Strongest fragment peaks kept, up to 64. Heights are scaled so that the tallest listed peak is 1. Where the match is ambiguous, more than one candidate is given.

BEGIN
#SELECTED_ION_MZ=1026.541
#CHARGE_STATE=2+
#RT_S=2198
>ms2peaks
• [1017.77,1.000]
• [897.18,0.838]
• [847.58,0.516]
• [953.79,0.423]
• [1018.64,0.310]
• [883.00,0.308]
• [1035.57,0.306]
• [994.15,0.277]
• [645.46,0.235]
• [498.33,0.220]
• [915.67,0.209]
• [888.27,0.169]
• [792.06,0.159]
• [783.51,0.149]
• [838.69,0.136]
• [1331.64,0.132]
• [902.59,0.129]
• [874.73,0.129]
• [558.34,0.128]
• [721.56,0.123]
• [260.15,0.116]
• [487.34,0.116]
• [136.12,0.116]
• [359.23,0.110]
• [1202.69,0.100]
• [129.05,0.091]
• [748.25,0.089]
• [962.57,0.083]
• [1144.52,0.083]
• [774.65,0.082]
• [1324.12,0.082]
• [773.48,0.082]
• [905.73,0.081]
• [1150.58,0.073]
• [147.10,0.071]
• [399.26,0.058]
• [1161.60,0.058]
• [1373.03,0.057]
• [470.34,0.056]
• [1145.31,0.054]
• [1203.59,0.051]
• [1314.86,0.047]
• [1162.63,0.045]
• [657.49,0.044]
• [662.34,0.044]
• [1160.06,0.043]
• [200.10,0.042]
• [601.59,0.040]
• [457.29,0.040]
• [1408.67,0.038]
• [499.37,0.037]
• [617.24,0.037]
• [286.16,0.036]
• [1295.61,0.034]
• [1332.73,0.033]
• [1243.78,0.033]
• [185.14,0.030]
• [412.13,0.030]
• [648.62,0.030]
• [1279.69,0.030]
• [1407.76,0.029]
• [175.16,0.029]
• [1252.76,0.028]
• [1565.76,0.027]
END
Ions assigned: a1+ or y1-H2O+ = 129.05, immonium Y = 136.12, y1+ = 147.10, y2+ = 260.15, b2+ = 286.16, y3+ = 359.23, b3+ = 399.26, y4+ = 487.34, b4+ = 498.33, b4+ M+1 = 499.37, y5+ = 558.34, a5+ = 617.24, b5+ = 645.46, y6+ = 721.56, b6+ = 773.48, b13++ = 783.51, b14++ = 847.58, b15++ = 897.18, b7+ = 902.59, b16++ = 953.79, p-H2O++ = 1017.77, y9+ = 1035.57, y10+ = 1150.58, b10+ = 1202.69, b10+ M+1 = 1203.59, y11+ = 1279.69, b11+ = 1331.64, b11+ M+1 = 1332.73, y12+ = 1407.76, b13+ = 1565.76
Sequence: RELVFKEDGQEYAQVIK
Confidence in the match: high
Mods: none
Elemental formula: C92H146N24O29
Intensity explained: 64%
Bonds covered: 14 of 16
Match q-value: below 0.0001
Measured neutral mass: 2051.067 Da

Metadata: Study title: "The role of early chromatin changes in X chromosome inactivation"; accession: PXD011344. The analysed material came from Mus musculus. Sample details: strain: TX1072 female embryonic stem cell line or derived clone; material: embryonic stem cell nuclear extract; extract: anti-FLAG immunoprecipitation, on-bead digest. Protein digestion was performed with trypsin. The measurements used Orbitrap Fusion as the mass spectrometer and HCD for fragmentation. Fragment m/z values are accurate only to about 0.5.